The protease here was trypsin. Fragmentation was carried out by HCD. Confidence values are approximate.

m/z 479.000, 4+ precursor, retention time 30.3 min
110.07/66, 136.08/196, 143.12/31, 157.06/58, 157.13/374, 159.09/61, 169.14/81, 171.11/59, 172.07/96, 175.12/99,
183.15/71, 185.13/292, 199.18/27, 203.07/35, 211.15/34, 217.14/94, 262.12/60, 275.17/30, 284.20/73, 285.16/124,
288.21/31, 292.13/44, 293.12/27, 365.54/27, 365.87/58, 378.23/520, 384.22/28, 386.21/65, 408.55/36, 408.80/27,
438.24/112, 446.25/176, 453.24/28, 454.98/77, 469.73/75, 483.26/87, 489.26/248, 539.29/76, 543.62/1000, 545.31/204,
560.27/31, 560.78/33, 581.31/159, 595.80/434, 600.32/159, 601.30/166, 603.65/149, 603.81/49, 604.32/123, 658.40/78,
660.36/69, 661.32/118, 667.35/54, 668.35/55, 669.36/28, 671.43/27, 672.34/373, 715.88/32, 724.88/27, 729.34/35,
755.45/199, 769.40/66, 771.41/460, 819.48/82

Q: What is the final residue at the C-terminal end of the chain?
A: R, that is, arginine.

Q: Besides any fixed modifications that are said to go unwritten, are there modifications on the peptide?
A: Modifications to report: none.

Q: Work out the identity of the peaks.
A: 175.12 -> y1; 384.22 -> y7(2+); 365.54 -> y10(3+); 408.55 -> y11(3+); 446.25 -> y12(3+); 489.26 -> y13(3+); 543.62 -> y14(3+); 581.31 -> y15(3+); 600.32 -> y16(3+); 172.07 -> b2; 285.16 -> b3; 539.29 -> y10-NH3(2+); 603.81 -> y11-NH3(2+); 660.36 -> y12-NH3(2+); 724.88 -> y13-NH3(2+); 672.34 -> b6-H2O; 136.08 -> imm. Y

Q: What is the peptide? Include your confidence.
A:
1. NGLYEIENGRPRNPAGR: probable, 90%

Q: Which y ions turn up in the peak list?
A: y1, y7, y10, y11, y12, y13, y14, y15 and y16.

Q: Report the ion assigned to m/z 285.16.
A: The signal at m/z 285.16 is annotated b3: the first 3 residues (NGL), charge 1+.

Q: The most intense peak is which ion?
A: m/z 543.62: y14(3+), the last 14 residues (YEIENGRPRNPAGR), charge 3+.